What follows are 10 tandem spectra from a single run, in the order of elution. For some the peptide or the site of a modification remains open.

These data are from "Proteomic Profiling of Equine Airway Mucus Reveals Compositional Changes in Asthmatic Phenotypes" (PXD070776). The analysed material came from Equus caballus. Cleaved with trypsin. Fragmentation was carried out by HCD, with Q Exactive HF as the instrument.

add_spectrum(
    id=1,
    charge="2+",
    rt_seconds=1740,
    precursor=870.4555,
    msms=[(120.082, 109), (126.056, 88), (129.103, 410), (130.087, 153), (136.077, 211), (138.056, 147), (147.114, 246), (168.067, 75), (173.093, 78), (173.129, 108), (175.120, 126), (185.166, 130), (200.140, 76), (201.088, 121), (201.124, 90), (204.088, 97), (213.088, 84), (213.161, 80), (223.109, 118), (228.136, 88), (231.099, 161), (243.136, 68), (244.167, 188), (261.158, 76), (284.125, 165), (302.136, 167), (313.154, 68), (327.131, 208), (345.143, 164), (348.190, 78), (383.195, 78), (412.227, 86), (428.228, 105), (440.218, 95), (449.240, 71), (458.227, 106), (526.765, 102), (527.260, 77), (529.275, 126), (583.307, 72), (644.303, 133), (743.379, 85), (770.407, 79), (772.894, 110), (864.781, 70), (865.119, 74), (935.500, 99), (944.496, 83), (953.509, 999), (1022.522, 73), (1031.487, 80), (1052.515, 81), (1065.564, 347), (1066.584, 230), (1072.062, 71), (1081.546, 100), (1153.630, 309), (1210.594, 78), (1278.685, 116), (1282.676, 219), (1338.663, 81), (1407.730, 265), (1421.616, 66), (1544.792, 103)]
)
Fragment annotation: 147.114 (y(1)) | 428.228 (y(3)) | 529.275 (y(4)) | 644.303 (y(5)) | 743.379 (y(6)) | 953.509 (y(8)) | 1153.630 (y(10)) | 1282.676 (y(11)) | 231.099 (b(2)) | 345.143 (b(3)) | 458.227 (b(4)) | 129.103 (y(1)-H2O) | 130.087 (y(1)-NH3) | 935.500 (y(8)-H2O) | 213.088 (b(2)-H2O) | 327.131 (b(3)-H2O) | 440.218 (b(4)-H2O)
Putative peptide: ETNLESLPLVDTH(cam)SK (prob. 40%); or something unlisted (prob. 60%)

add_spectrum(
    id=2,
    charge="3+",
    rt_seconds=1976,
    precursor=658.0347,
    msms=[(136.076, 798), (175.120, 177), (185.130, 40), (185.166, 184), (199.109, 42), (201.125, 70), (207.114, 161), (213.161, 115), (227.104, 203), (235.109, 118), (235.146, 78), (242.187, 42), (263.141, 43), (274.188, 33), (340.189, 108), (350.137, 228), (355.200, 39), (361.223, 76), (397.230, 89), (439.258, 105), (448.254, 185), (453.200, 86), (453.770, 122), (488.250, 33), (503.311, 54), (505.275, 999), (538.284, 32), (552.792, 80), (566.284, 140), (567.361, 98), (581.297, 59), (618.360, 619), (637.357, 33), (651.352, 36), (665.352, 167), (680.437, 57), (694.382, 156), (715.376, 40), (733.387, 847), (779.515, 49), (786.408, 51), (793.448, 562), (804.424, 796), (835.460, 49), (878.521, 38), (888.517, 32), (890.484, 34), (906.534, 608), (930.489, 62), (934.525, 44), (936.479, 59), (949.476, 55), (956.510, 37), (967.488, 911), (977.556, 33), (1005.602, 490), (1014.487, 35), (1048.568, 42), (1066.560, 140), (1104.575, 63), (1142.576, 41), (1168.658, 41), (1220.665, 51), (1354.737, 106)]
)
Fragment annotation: 175.120 (y(1)) | 274.188 (y(2)) | 361.223 (y(3)) | 448.254 (y(4)) | 505.275 (y(5)) | 618.360 (y(6)) | 733.387 (y(7)) | 804.424 (y(8)) | 967.488 (y(9)) | 1066.560 (y(10)) | 213.161 (b(2)) | 793.448 (b(7)) | 397.230 (b(7)++) | 906.534 (b(8)) | 453.770 (b(8)++) | 1005.602 (b(9)) | 1168.658 (b(10)) | 1354.737 (b(12)) | 488.250 (y(5)-NH3) | 715.376 (y(7)-H2O) | 786.408 (y(8)-H2O) | 949.476 (y(9)-H2O) | 888.517 (b(8)-H2O) | 890.484 (b(17)-H2O++) | 185.166 (a(2)) | 199.109 (int(PE-CO)) | 207.114 (int(YA-CO)) | 227.104 (int(PE)) | 235.109 (int(YA)) | 235.146 (int(VY-CO)) | 242.187 (int(LK)) | 263.141 (int(VY)) | 340.189 (int(PEL)) | 350.137 (int(YAD)) | 355.200 (int(KPE)) | 439.258 (int(PELV)) | 453.200 (int(PEPE)) | 566.284 (int(PEPEL)) | 665.352 (int(PEPELV)) | 136.076 (Y immonium)
Putative peptide: VLKPEPELVYADLGSSVR (prob. 99%)

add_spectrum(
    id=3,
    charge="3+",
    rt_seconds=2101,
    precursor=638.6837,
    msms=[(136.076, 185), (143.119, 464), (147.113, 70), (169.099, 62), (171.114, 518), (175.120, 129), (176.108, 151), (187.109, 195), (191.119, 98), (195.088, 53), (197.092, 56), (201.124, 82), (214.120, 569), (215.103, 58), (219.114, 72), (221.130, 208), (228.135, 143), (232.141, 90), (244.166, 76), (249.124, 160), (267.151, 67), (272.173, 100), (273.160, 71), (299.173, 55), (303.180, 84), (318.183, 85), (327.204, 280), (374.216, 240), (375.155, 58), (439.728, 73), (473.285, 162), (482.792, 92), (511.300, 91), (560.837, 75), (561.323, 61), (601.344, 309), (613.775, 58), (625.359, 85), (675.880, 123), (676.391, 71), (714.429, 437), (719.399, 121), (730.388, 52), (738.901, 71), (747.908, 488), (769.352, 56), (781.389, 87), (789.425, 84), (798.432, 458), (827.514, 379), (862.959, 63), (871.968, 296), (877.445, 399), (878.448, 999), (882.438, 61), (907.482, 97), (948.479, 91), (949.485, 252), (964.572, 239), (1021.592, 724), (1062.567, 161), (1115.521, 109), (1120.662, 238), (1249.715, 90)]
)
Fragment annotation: 175.120 (y(1)) | 232.141 (y(2)) | 303.180 (y(3)) | 374.216 (y(4)) | 473.285 (y(5)) | 601.344 (y(6)) | 714.429 (y(7)) | 827.514 (y(8)) | 964.572 (y(9)) | 482.792 (y(9)++) | 1021.592 (y(10)) | 511.300 (y(10)++) | 1120.662 (y(11)) | 560.837 (y(11)++) | 1249.715 (y(12)) | 625.359 (y(12)++) | 675.880 (y(13)++) | 719.399 (y(14)++) | 747.908 (y(15)++) | 798.432 (y(16)++) | 871.968 (y(17)++) | 907.482 (y(18)++) | 171.114 (b(2)) | 318.183 (b(3)) | 738.901 (y(15)-H2O++) | 789.425 (y(16)-H2O++) | 862.959 (y(17)-H2O++) | 143.119 (a(2)) | 191.119 (int(AF-CO)) | 195.088 (int(GH)) | 219.114 (int(AF)) | 221.130 (int(FT-CO)) | 228.135 (int(QV)) | 249.124 (int(FT)) | 299.173 (int(QVA)) | 375.155 (int(GSTE))
Putative peptide: VAFTGSTEVGHLIQVAAGR isolated at M+1 (prob. 99%)

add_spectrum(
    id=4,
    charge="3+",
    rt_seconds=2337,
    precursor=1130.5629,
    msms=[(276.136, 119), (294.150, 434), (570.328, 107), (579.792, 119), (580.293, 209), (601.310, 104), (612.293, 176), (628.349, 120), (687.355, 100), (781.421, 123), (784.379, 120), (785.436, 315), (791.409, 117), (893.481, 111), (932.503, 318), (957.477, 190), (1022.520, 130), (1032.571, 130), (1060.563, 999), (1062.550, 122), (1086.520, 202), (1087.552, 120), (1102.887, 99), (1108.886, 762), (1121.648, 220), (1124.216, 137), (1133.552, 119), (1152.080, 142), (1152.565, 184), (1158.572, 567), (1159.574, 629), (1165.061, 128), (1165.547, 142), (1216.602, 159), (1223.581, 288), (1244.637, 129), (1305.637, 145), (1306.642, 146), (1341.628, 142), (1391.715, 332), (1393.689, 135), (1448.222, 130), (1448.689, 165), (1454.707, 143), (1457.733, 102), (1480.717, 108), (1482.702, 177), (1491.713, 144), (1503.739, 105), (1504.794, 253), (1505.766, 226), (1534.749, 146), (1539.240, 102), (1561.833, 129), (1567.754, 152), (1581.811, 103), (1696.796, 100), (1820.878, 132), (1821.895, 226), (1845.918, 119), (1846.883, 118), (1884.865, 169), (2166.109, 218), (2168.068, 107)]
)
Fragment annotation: 294.150 (y(2)) | 957.477 (y(8)) | 1086.520 (y(9)) | 1223.581 (y(10)) | 612.293 (y(10)++) | 1393.689 (y(12)) | 1480.717 (y(13)) | 1567.754 (y(14)) | 784.379 (y(14)++) | 1696.796 (y(15)) | 1884.865 (y(17)) | 1165.061 (y(21)++) | 601.310 (b(5)) | 785.436 (b(7)) | 932.503 (b(8)) | 1060.563 (b(9)) | 1244.637 (b(11)) | 1391.715 (b(12)) | 1504.794 (b(13)) | 1561.833 (b(14)) | 781.421 (b(14)++) | 1821.895 (b(16)) | 2166.109 (b(20)) | 1152.080 (b(21)++) | 1216.602 (b(22)++) | 1448.222 (b(26)++) | 1491.713 (b(27)++) | 893.481 (y(8)-CH4SO) | 1022.520 (y(9)-CH4SO) | 1159.574 (y(10)-CH4SO) | 580.293 (y(10)-CH4SO++) | 1534.749 (y(28)-NH3++) | 687.355 (b(12)-H2O++) | 1482.702 (b(27)-H2O++) | 1539.240 (b(28)-H2O++) | 1032.571 (a(9)) | 1108.886 (precursor-CH4SO+++) | 1124.216 (precursor-H2O+++) | 276.136 (int(FQ))
Putative peptide: FRAPEALFQPSFLGMESSGIHETTFNSIM(ox)K isolated at M+1 (prob. 99%)

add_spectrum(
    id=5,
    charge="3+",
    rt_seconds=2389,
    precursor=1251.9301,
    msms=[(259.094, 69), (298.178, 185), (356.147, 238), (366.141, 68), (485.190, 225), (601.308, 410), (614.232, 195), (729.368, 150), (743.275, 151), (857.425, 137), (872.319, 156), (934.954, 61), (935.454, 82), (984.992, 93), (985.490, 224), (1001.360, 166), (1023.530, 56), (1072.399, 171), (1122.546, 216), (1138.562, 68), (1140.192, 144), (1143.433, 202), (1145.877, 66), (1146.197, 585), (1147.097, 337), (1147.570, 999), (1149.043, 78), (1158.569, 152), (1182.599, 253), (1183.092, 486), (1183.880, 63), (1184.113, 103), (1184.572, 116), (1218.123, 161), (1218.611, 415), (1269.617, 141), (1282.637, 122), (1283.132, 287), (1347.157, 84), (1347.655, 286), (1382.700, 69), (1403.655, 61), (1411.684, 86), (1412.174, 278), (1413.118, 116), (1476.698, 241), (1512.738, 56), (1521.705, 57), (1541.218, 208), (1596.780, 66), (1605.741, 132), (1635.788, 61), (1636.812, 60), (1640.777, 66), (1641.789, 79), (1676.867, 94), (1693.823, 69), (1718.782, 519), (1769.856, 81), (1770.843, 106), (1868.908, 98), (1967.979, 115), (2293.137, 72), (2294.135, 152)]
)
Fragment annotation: 601.308 (y(6)) | 729.368 (y(8)) | 857.425 (y(9)) | 985.490 (y(10)) | 1122.546 (y(11)) | 1269.617 (y(12)) | 1382.700 (y(13)) | 1640.777 (y(15)) | 1769.856 (y(16)) | 1868.908 (y(17)) | 934.954 (y(17)++) | 1967.979 (y(18)) | 2293.137 (y(21)) | 1182.599 (y(22)++) | 1218.123 (y(23)++) | 1282.637 (y(24)++) | 1347.157 (y(25)++) | 1411.684 (y(26)++) | 1138.562 (y(21)-NH3++) | 298.178 (b(3)-H2O) | 356.147 (int(PEE)) | 485.190 (int(PEEE)) | 614.232 (int(PEEEE)) | 743.275 (int(PEEEEE)) | 935.454 (y(17)++ isotope) | 1183.092 (y(22)++ isotope) | 1283.132 (y(24)++ isotope) | 1347.655 (y(25)++ isotope) | 1412.174 (y(26)++ isotope) | 1641.789 (y(15) isotope) | 2294.135 (y(21) isotope)
Putative peptide: TTIPEEEEEEEAAPEVVVEEELFHQQGAPGASNR isolated at M+3 (prob. 90%)

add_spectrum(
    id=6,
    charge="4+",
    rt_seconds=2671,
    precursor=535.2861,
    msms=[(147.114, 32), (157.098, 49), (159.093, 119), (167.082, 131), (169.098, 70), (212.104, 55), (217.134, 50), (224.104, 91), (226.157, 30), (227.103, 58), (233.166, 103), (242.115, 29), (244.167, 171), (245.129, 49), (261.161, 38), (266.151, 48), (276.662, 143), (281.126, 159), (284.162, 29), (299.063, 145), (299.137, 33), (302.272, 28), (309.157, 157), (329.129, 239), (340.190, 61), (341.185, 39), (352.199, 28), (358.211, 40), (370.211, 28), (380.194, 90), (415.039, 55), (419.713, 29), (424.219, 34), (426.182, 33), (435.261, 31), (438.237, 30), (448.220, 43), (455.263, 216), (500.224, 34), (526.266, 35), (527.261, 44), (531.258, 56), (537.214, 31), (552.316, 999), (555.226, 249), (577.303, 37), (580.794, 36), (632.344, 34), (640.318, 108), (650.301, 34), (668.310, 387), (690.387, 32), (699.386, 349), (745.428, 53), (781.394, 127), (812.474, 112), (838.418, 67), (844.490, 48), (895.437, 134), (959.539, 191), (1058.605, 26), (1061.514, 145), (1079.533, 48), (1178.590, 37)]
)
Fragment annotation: 147.114 (y(1)) | 244.167 (y(2)) | 358.211 (y(3)) | 455.263 (y(4)) | 552.316 (y(5)) | 276.662 (y(5)++) | 699.386 (y(6)) | 812.474 (y(7)) | 959.539 (y(8)) | 1058.605 (y(9)) | 329.129 (b(3)) | 426.182 (b(4)) | 555.226 (b(5)) | 668.310 (b(6)) | 781.394 (b(7)) | 838.418 (b(8)) | 895.437 (b(9)) | 1079.533 (b(11)) | 1178.590 (b(12)) | 226.157 (y(2)-H2O) | 341.185 (y(3)-NH3) | 438.237 (y(4)-NH3) | 537.214 (b(5)-H2O) | 650.301 (b(6)-H2O) | 1061.514 (b(11)-H2O) | 640.318 (a(6)) | 169.098 (int(PA)) | 212.104 (int(PN)) | 217.134 (int(FP-CO)) | 224.104 (int(GPS-H2O)) | 227.103 (int(PE)) | 233.166 (int(FI-CO)) | 242.115 (int(GPS)) | 245.129 (int(FP)) | 261.161 (int(FI)) | 266.151 (int(PAP)) | 284.162 (int(PSV)) | 299.137 (int(GGPS)) | 309.157 (int(PPN)) | 340.190 (int(PEL))
Putative peptide: C(cam)PAPELLGGPSVFIFPPNPK isolated at M+1 (prob. 98%)

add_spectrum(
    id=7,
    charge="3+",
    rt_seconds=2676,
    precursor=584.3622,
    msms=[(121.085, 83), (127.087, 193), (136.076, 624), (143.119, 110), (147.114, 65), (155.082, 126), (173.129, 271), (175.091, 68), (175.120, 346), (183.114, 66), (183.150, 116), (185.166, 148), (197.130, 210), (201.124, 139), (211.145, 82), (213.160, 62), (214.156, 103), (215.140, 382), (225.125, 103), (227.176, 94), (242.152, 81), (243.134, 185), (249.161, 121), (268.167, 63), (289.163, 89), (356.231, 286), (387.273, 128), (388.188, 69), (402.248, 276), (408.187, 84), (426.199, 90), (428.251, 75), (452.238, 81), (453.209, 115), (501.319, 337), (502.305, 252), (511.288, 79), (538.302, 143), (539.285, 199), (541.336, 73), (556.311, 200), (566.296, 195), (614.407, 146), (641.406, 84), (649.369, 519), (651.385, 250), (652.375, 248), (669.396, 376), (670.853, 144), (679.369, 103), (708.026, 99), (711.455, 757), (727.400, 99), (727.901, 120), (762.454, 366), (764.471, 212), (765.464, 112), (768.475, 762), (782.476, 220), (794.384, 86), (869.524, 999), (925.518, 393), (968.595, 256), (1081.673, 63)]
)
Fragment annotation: 175.120 (y(1)) | 289.163 (y(2)) | 402.248 (y(3)) | 501.319 (y(4)) | 614.407 (y(5)) | 711.455 (y(6)) | 356.231 (y(6)++) | 768.475 (y(7)) | 869.524 (y(8)) | 968.595 (y(9)) | 1081.673 (y(10)) | 541.336 (y(10)++) | 242.152 (b(2)) | 556.311 (b(6)) | 669.396 (b(7)) | 782.476 (b(8)) | 225.125 (b(2)-NH3) | 426.199 (b(5)-NH3) | 538.302 (b(6)-H2O) | 539.285 (b(6)-NH3) | 651.385 (b(7)-H2O) | 652.375 (b(7)-NH3) | 764.471 (b(8)-H2O) | 214.156 (a(2)) | 641.406 (a(7)) | 127.087 (int(GP-CO)) | 155.082 (int(GP)) | 173.129 (int(VT-CO)) | 183.114 (int(VT-H2O)) | 183.150 (int(PL-CO)) | 185.166 (int(LV-CO)) | 201.124 (int(VT)) | 211.145 (int(PL)) | 213.160 (int(LV)) | 227.176 (int(LL)) | 268.167 (int(GPL))
Putative peptide: QLGSGLLLVTGPLVLNR isolated at M+1 (prob. 99%)

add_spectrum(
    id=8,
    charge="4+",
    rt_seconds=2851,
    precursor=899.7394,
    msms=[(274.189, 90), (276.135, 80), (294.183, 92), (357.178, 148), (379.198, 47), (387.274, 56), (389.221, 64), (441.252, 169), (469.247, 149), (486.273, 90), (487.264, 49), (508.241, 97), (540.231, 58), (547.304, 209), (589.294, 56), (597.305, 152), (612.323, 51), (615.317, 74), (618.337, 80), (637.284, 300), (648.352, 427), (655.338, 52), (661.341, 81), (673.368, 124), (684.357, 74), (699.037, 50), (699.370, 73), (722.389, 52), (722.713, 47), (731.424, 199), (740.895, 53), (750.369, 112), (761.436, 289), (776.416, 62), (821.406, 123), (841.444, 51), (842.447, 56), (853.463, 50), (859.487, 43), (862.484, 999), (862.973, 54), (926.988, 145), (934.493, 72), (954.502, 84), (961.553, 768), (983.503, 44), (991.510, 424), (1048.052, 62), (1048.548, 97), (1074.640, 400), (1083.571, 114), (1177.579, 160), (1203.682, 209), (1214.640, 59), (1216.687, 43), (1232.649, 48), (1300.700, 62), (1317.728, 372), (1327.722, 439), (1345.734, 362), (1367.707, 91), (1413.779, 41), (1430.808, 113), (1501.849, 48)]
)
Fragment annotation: 274.189 (y(2)) | 387.274 (y(3)) | 547.304 (y(4)) | 648.352 (y(5)) | 761.436 (y(6)) | 862.484 (y(7)) | 961.553 (y(8)) | 1074.640 (y(9)) | 1203.682 (y(10)) | 1317.728 (y(11)) | 1430.808 (y(12)) | 1501.849 (y(13)) | 615.317 (b(5)) | 1232.649 (b(10)) | 1345.734 (b(11)) | 673.368 (b(11)++) | 926.988 (b(16)++) | 991.510 (b(17)++) | 1048.052 (b(18)++) | 1083.571 (b(19)++) | 1300.700 (y(11)-NH3) | 1413.779 (y(12)-NH3) | 469.247 (b(4)-H2O) | 597.305 (b(5)-H2O) | 1214.640 (b(10)-H2O) | 1327.722 (b(11)-H2O) | 853.463 (b(15)-H2O++) | 276.135 (int(FQ)) | 357.178 (int(LNE)) | 379.198 (int(PPPS)) | 389.221 (int(LFQ)) | 486.273 (int(PLFQ)) | 508.241 (int(PPPSE)) | 540.231 (int(PPSEE)) | 618.337 (int(PQVH(cam)V)) | 637.284 (int(PPPSEE)) | 731.424 (int(PQVH(cam)VL)) | 1048.548 (b(18)++ isotope)
Putative peptide: EPLFQPQVH(cam)VLPPPSEELALNELVTLTC(cam)LVR (prob. 70%); or something unlisted (prob. 30%)

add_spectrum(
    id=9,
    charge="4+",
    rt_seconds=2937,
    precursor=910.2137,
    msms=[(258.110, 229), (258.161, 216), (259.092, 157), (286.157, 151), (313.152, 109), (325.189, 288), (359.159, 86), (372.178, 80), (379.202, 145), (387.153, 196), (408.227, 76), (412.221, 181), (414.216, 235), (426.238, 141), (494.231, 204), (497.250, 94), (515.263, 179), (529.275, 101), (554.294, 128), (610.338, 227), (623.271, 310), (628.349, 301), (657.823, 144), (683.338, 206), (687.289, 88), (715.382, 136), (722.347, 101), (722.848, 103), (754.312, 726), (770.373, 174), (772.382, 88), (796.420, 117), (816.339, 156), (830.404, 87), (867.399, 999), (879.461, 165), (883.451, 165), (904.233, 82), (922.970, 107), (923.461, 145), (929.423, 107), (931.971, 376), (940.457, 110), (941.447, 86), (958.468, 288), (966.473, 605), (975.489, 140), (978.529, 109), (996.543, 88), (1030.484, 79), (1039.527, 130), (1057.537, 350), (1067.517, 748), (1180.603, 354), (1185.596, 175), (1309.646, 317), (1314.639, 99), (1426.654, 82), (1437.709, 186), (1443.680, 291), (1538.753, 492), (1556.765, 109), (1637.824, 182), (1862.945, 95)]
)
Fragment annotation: 379.202 (y(3)) | 494.231 (y(4)) | 623.271 (y(5)) | 754.312 (y(6)) | 867.399 (y(7)) | 966.473 (y(8)) | 1067.517 (y(9)) | 1180.603 (y(10)) | 1309.646 (y(11)) | 1437.709 (y(12)) | 1538.753 (y(13)) | 1637.824 (y(14)) | 883.451 (y(15)++) | 286.157 (b(2)) | 414.216 (b(3)) | 515.263 (b(4)) | 628.349 (b(5)) | 715.382 (b(6)) | 830.404 (b(7)) | 958.468 (b(8)) | 1057.537 (b(9)) | 1185.596 (b(10)) | 1314.639 (b(11)) | 1443.680 (b(12)) | 1556.765 (b(13)) | 497.250 (b(4)-H2O) | 610.338 (b(5)-H2O) | 940.457 (b(8)-H2O) | 941.447 (b(8)-NH3) | 1039.527 (b(9)-H2O) | 1426.654 (b(12)-NH3) | 258.161 (a(2)) | 258.110 (int(QE)) | 259.092 (int(EE)) | 359.159 (int(TQE)) | 372.178 (int(EEL)) | 387.153 (int(QEE))
Putative peptide: WVQTLSDQVQEELLSP(ox)QVTQELTVLMEDTMK isolated at M+3 (prob. 99%)

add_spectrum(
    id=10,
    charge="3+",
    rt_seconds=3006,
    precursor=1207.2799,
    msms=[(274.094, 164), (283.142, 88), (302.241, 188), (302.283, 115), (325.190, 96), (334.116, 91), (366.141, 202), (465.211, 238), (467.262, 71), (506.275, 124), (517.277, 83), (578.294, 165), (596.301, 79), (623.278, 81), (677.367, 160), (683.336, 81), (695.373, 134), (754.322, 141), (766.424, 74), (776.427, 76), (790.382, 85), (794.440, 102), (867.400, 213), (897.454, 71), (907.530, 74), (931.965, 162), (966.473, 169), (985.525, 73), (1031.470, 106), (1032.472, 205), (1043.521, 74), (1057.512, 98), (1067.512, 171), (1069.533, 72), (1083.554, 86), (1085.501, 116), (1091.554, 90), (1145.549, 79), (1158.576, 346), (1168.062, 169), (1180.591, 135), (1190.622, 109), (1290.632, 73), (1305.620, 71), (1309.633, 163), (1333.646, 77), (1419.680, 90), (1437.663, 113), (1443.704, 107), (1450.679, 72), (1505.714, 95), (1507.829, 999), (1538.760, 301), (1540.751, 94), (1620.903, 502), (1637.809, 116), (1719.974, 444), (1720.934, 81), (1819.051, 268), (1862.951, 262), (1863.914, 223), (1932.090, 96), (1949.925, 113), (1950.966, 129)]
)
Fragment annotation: 623.278 (y(5)) | 754.322 (y(6)) | 867.400 (y(7)) | 966.473 (y(8)) | 1067.512 (y(9)) | 1180.591 (y(10)) | 1309.633 (y(11)) | 1538.760 (y(13)) | 1637.809 (y(14)) | 1862.951 (y(16)) | 931.965 (y(16)++) | 1949.925 (y(17)) | 1057.512 (b(9)) | 1419.680 (y(12)-H2O) | 1443.704 (y(25)-H2O++) | 325.190 (int(PQV)) | 683.336 (int(PQVTQE))
Putative peptide: WVQTLSDQVQEELLSPQVTQELTVLMEDTMK isolated at M+1 (prob. 90%)